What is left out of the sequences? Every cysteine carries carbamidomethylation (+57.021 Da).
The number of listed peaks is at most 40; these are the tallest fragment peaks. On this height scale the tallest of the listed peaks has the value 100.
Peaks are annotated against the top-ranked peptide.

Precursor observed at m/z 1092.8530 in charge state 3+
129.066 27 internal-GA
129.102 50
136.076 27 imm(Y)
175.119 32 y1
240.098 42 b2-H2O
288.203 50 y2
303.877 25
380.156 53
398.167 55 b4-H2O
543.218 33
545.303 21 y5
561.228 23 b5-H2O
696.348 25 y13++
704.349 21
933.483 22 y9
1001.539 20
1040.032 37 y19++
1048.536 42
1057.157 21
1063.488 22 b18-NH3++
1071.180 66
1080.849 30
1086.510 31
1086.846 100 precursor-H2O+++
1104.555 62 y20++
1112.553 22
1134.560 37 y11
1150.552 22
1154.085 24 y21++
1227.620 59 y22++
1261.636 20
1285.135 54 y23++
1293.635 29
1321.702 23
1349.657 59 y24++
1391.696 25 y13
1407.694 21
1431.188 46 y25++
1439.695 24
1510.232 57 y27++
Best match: EQGTYEDFVEGLRVFDKESNGTVMGAELR
Confidence in the match: 0.99
Elemental formula: C141H218N38O50S
Precursor error: -1.0 ppm
Backbone bonds with an ion: 14 of 28
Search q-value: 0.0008
Source protein: Myosin light chain 4 (MYL4, P12829)
Species: Homo sapiens
Order not shown by the fragments: E1-Q2, G3-T4, G11-D16, K17-E18, S19-N20, G21-M24, G25-E27

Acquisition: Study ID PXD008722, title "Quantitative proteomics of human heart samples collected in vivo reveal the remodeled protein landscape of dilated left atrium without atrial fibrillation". The material is from Homo sapiens. Recorded for this sample: material: right atrium biopsy; clinical group: mitral valve regurgitation; fraction: 8. Enzyme used for proteolysis: trypsin. The mass spectrometer used was Q Exactive, with HCD as the fragmentation method.